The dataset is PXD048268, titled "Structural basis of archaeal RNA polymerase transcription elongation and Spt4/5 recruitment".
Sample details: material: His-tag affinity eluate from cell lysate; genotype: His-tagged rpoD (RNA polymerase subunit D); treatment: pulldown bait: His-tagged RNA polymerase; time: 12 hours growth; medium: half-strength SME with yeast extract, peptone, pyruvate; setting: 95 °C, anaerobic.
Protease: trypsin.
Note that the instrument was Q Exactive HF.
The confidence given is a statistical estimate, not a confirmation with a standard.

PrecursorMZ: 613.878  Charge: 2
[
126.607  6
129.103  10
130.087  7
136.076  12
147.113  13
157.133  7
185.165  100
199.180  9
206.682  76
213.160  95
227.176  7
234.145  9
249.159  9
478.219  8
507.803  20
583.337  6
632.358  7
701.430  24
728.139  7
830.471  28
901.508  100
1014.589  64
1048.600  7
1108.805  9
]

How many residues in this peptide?
11 amino acid residues.

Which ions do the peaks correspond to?
ion	m/z
y1	147.113
y2	234.145
y6	701.430
y7	830.471
y8	901.508
y9	1014.589
y9++	507.803
b2	213.160
y1-H2O	129.103
y1-NH3	130.087
a2	185.165
internal LI-CO	199.180
internal LI	227.176

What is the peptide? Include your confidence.
VLIAETRPLSK (confidence 0.99)

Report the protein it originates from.
Small ribosomal subunit protein uS17 (rps17, Q8U008), residues 86 to 96.